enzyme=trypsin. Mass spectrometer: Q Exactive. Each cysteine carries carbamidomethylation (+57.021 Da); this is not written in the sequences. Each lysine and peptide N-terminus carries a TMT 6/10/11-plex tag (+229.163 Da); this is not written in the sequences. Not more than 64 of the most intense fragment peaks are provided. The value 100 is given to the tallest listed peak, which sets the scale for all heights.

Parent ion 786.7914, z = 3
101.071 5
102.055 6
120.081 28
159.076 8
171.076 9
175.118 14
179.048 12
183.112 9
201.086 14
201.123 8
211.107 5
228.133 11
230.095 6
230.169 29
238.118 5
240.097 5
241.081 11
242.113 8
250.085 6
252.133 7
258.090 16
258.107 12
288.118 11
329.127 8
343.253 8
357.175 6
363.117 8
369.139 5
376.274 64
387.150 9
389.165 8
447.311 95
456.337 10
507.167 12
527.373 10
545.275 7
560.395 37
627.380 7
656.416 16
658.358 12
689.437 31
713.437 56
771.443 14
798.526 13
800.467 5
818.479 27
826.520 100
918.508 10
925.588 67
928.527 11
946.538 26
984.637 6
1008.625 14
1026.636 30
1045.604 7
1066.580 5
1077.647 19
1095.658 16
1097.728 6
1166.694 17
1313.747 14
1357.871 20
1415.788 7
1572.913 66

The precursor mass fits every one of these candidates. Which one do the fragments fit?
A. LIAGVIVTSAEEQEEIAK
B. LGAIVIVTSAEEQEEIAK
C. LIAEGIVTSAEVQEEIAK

Choice C, LIAEGIVTSAEVQEEIAK. Per candidate, the matched b and y ions number 9 for A, 7 for B and 16 for C.

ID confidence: almost certain, 99%
Peak labels: 101.071: immonium Q, 102.055: immonium E, 159.076: internal SA, 183.112: internal VT-H2O, 201.086: internal AE, 201.123: internal VT, 228.133: internal VQ, 230.169: tag ion, 240.097: internal QE-H2O, 258.107: internal QE, 288.118: internal SAE, 343.253: b1, 357.175: internal EVQ, 369.139: internal QEE-H2O, 376.274: y1, 387.150: internal QEE, 389.165: internal TSAE, 447.311: y2, 456.337: b2, 527.373: b3, 560.395: y3, 656.416: b4, 689.437: y4, 713.437: b5, 798.526: a6, 800.467: y5-H2O, 818.479: y5, 826.520: b6, 925.588: b7, 928.527: y6-H2O, 946.538: y6, 1008.625: b8-H2O, 1026.636: b8, 1045.604: y7, 1095.658: b9-H2O, 1166.694: b10-H2O, 1313.747: b11